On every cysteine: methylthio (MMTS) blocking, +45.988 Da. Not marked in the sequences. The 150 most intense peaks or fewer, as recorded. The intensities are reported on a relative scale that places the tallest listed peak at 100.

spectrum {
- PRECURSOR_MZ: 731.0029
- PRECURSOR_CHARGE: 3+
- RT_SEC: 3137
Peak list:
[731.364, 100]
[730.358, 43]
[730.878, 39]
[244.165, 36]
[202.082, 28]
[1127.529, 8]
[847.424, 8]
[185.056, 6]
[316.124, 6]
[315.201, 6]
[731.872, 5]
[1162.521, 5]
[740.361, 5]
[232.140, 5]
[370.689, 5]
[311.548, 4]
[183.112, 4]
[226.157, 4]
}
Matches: {"SNNLDQDNKDAENSAM(ox)LAPK": "90%"}
Elemental formula: C87H143N27O37S; Matched intensity: 28%; Bonds covered: 5 of 19; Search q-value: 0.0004; Protein: Vacuolar protein sorting-associated protein 52 (VPS52, P39904); Location: 164-183; Protein's organism: Saccharomyces cerevisiae; Residues the ladder does not order: S1-N2, L4-E12, N13-L17, P19-K20
Peaks accounted for: b2-NH3 185.056, b2 202.082, y2 244.165, y3 315.201, b3 316.124, y8 847.424

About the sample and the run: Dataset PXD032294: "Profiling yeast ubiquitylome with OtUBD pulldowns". The material is from Saccharomyces cerevisiae. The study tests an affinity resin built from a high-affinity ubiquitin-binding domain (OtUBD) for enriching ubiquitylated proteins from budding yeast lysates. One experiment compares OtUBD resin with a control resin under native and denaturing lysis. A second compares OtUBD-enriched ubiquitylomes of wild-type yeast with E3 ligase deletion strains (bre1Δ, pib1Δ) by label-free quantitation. Experimental condition: material: whole cell lysate, affinity pulldown eluate; medium: YPD; time: mid-exponential phase. Proteins were digested with trypsin. MS used: Q Exactive.